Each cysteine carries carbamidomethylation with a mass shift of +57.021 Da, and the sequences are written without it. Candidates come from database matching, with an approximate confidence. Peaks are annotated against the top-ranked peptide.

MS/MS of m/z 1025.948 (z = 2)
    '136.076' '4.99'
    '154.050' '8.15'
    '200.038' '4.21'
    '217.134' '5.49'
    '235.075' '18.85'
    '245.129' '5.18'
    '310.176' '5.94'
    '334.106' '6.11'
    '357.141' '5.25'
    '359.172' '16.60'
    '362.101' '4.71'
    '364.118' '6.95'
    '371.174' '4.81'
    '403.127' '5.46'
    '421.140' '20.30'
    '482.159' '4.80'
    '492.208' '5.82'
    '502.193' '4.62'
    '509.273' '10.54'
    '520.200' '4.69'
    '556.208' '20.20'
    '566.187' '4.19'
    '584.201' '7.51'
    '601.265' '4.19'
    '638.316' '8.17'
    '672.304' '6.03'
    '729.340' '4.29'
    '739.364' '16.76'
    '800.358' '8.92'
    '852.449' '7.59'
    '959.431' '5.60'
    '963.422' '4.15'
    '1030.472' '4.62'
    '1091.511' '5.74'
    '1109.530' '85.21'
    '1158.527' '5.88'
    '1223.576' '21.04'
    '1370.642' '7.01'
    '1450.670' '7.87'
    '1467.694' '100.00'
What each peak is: 310.176 -> y2, 509.273 -> y4, 638.316 -> y5, 739.364 -> y6, 852.449 -> y7, 1109.530 -> y9, 1223.576 -> y10, 1370.642 -> y11, 1467.694 -> y12, 235.075 -> b2, 364.118 -> b3, 421.140 -> b4, 584.201 -> b5, 1091.511 -> y9-H2O, 1450.670 -> y12-NH3, 357.141 -> b4-CH4SO, 403.127 -> b4-H2O, 566.187 -> b5-H2O, 556.208 -> a5, 217.134 -> internal-PF-CO, 245.129 -> internal-PF, 334.106 -> internal-M[Oxidation]EG, 359.172 -> internal-PFN, 371.174 -> internal-PCL, 492.208 -> internal-EAQY, 601.265 -> internal-PCLTE, 672.304 -> internal-PCLTEA, 729.340 -> internal-PFNPCL, 136.076 -> Imm-Y
Peptide: SM[Oxidation]EGYPFNPCLTEAQYK
Conf.: 0.99
Mods: oxidation on M2
Cleavages seen: 12 of 16
Stretches of unproven order: S1-M2, P9-C10, A14-Q15, Y16-K17

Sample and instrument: Species in the dataset: Spodoptera frugiperda and Trichoplusia ni. Experimental condition: strain: High Five; material: cells; extract: tryptic peptides, high pH reversed-phase prefractionated; method: MaxQuant Andromeda peak list, HCD FTMS. Enzyme: trypsin. Fragments with a clear isotope pattern were recalculated as singly charged ions.